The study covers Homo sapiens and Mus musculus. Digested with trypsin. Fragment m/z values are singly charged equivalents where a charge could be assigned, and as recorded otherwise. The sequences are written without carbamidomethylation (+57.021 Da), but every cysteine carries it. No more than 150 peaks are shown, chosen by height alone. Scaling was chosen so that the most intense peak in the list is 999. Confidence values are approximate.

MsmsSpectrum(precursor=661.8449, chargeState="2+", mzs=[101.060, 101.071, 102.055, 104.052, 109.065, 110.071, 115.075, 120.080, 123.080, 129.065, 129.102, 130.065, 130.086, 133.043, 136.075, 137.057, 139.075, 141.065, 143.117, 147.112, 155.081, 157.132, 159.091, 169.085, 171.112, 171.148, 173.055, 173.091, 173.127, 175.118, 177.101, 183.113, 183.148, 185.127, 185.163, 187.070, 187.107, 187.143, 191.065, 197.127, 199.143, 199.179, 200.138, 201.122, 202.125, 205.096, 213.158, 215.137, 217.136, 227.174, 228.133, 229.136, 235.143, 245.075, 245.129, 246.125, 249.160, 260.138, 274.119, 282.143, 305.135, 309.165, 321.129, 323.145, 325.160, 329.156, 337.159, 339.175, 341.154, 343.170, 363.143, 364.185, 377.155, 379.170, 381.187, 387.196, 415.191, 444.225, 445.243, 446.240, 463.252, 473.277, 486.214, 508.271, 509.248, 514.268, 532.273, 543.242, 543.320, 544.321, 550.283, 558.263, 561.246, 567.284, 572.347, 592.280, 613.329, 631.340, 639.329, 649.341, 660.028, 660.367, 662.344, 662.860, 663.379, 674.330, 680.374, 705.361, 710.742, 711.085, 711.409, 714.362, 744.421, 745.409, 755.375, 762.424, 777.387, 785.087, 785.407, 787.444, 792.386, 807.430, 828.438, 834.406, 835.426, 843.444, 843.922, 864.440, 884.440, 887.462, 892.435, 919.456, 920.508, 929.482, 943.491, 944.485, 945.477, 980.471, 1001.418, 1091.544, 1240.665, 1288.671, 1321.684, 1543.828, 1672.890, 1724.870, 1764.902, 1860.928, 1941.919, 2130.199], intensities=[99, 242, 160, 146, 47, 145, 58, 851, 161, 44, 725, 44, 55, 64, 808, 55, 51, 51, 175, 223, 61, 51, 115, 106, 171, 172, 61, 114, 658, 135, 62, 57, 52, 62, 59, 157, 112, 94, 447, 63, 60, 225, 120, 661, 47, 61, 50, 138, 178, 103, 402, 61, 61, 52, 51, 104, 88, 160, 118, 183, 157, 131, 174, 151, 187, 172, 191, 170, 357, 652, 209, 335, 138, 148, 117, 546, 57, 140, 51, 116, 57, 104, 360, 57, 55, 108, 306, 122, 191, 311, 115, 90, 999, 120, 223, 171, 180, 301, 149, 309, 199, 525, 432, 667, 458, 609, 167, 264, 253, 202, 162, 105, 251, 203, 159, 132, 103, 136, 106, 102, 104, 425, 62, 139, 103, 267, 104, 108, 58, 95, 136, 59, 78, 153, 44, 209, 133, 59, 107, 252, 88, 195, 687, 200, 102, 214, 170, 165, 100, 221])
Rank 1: TVYVSVLPTTADG 99%
Error: -1.0 ppm; Backbone bonds with an ion: 7 of 12; Protein: Isoleucine--tRNA ligase, cytoplasmic (Iars1, Q8BU30); Position in protein: 1250-1262; Organism: Mus musculus; Residues whose order the peaks leave open: T1-V2, P8-A11, D12-G13
Peaks accounted for: 191.065: y2+ | 561.246: y6+ | 674.330: y7+ | 201.122: b2+ | 364.185: b3+ | 463.252: b4+ | 550.283: b5+ | 173.055: y2-H2O+ | 543.242: y6-H2O+ | 183.113: b2-H2O+ | 445.243: b4-H2O+ | 532.273: b5-H2O+ | 631.340: b6-H2O+ | 744.421: b7-H2O+ | 173.127: a2+ | 486.214: int. PTTAD | 136.075: imm(Y) | 202.125: b2+ M+1